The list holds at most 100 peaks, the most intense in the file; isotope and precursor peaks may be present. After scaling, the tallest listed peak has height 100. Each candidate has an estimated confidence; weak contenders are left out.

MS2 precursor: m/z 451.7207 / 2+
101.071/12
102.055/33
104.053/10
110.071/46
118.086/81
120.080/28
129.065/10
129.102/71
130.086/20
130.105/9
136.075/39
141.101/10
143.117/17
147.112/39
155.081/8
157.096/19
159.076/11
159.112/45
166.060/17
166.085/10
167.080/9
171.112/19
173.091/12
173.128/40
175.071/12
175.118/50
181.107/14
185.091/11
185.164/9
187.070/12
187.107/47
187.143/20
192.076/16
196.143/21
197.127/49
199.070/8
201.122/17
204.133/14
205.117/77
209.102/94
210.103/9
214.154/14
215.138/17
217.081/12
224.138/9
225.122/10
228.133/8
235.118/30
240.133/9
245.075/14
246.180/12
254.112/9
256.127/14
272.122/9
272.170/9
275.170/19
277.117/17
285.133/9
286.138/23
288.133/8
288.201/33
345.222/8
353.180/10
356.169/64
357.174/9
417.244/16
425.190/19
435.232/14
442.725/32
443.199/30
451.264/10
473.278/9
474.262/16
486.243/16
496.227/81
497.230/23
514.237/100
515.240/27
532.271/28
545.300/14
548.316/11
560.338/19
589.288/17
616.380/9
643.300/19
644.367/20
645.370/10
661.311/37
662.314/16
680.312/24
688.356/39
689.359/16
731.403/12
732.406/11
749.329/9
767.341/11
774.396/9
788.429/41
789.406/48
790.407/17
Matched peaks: y1 118.086; y2 205.117; b2 209.102; b3 356.169; b4 443.199; b5 514.237; y2-18 187.107; b4-18 425.190; b5-18 496.227; b7-18 680.312; b8-18 767.341; a2 181.107; a5 486.243; PSS-18 internal 254.112; SAP internal 256.127; PSS internal 272.122; imm(H) 110.071; imm(F) 120.080; b3 iso1 357.174; b5-18 iso1 497.230; b5 iso1 515.240
Best candidate: AHFSAPSSV, 99%
Mods: none
Formula: C40H59N11O13
Monoisotopic mass: 901.4294 Da
Bond coverage: 6 of 8
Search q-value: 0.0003
Protein match: 60S ribosomal protein L26-like (LOC116287113, A0A6P8H2F9)
Location: 17-25
Precursor neutral mass: 901.427 Da
Peptide ends: one end was not made by the enzyme
Order not shown by the fragments: A1-H2, P6-S7

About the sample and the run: Species of origin: Actinia fragacea. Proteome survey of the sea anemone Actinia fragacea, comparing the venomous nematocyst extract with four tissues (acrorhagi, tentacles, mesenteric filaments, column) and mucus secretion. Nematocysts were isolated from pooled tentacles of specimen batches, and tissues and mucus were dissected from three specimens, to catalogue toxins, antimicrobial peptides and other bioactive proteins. Sample details: extract: SDT buffer protein extract, trypsin digest. Enzymatic digestion was performed using trypsin. Spectra were acquired by HCD fragmentation; the instrument was Q Exactive HF.